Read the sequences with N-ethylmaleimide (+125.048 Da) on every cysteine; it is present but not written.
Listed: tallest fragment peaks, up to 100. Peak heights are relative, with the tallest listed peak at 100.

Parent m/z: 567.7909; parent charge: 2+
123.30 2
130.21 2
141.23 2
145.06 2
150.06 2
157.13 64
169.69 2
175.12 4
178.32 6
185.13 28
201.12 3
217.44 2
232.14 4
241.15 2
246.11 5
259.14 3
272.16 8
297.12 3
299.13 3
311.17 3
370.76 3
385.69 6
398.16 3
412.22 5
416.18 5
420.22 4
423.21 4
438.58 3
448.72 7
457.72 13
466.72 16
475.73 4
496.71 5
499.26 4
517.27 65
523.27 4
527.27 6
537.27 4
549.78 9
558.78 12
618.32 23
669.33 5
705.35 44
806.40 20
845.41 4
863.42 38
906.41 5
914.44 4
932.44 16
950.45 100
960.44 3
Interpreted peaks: y1+ 175.12, y5+ 517.27, y8+ 806.40, y9+ 863.42, b2+ 201.12, b3+ 272.16, b7+ 618.32, b8+ 705.35, y9-H2O+ 845.41, y9-H2O++ 423.21, b4-H2O+ 311.17, b6-H2O+ 499.26, parent-H2O++ 558.78, internal GST 246.11
Candidate sequences:
1) SLAGSTTSSPAR	55%
2) SLAGTSTSSPAR	40%
The peaks leave doubt about the order of one residue pair.
Observed mass: 1133.567 Da

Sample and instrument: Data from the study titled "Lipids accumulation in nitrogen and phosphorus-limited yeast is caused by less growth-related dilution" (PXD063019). The study covers Yarrowia lipolytica and Rhodotorula toruloides. Conditions of this sample: strain: IFO0880; material: cells; method: label-free data-dependent acquisition, Orbitrap Fusion Lumos. Cleaved with trypsin. How were the ions fragmented? By HCD.